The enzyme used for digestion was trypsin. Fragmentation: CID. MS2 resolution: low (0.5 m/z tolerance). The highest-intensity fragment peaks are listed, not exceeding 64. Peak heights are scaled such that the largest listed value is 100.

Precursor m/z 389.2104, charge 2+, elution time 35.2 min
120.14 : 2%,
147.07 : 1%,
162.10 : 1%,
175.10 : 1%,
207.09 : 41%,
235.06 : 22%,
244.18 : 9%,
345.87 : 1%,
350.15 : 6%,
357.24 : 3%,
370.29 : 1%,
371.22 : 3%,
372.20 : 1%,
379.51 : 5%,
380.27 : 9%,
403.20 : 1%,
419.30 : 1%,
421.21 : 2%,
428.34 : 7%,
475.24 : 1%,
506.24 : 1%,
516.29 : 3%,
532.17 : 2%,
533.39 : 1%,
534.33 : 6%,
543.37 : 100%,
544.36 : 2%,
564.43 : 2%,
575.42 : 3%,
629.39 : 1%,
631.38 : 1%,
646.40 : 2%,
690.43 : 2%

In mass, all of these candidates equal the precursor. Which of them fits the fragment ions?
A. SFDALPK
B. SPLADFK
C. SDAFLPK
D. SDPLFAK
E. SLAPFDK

A = SFDALPK.

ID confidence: firm, 99%
Fragment assignments:
- 207.09: a2
- 235.06: b2
- 244.18: y2
- 350.15: b3
- 357.24: y3
- 380.27: parent-H2O(2+)
- 421.21: b4
- 428.34: y4
- 516.29: b5-H2O
- 534.33: b5
- 543.37: y5
- 544.36: y5 isotope
- 631.38: b6
- 690.43: y6